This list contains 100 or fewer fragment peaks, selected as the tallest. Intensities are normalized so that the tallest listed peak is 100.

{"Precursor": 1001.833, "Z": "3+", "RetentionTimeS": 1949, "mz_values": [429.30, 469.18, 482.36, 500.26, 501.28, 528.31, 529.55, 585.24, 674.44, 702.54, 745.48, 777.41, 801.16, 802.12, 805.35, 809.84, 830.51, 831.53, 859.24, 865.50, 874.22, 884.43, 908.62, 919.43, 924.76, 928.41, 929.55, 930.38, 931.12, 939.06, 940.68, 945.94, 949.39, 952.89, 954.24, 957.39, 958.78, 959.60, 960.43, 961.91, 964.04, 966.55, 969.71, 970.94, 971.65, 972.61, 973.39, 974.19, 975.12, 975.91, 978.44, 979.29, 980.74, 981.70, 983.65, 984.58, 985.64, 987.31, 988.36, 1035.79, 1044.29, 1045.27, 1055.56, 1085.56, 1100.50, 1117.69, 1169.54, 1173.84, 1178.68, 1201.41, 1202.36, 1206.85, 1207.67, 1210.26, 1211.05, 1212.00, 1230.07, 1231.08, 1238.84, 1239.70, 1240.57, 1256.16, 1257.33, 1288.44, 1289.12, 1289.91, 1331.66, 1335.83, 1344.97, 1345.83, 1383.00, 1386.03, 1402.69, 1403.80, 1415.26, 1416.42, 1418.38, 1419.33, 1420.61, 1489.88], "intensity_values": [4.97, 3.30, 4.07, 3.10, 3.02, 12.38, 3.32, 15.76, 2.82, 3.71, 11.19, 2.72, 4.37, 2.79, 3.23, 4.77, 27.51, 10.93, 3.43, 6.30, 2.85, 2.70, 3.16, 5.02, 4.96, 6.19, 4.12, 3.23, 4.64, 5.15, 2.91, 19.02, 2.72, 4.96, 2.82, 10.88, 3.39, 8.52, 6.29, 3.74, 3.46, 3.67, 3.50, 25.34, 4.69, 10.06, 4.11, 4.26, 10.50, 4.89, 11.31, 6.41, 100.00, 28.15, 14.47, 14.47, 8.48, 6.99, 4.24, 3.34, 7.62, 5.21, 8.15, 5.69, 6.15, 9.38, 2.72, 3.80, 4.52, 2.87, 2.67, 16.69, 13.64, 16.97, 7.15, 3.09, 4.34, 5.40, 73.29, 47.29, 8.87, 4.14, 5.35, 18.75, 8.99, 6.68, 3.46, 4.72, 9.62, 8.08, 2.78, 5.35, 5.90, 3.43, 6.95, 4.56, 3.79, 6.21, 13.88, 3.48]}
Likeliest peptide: APM(ox)LVGGQM(ox)LNLQEPSHLHIMGEVVDR, probability 0.98
PTMs: oxidation on M3 and oxidation on M9
Calculated monoisotopic mass: 3002.4776 Da
Intensity explained: 26%
Observed mass: 3002.477 Da
Residues whose order the peaks leave open: A1-P2, G7-Q8, M9-E14, P15-L18, H19-I20, G22-R27
Fragment assignments:
y6 674.44
y7 +M 805.35
y9 +HI 1055.56
y13 1489.88
y19²⁺ 1117.69
y21²⁺ +GQ 1210.26
y22²⁺ +G 1238.84
y23²⁺ +V 1288.44
y24²⁺ +L 1344.97
y25²⁺ +M(ox) 1418.38
y25³⁺ 945.94
b4 429.30
b5 +V 528.31
b6 +G 585.24
b18²⁺ 975.12
y13²⁺ or y19³⁺ 745.48
y26³⁺ or y17-H2O²⁺ 978.44

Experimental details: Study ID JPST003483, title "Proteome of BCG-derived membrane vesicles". Species of origin: Mycobacterium tuberculosis variant bovis BCG. The sample: strain: BCG; material: membrane vesicles; extract: SDS-PAGE in-gel tryptic digest. For digestion, trypsin was used. Data were collected on LTQ Orbitrap Velos Pro. Fragment m/z values are accurate only to about 0.5.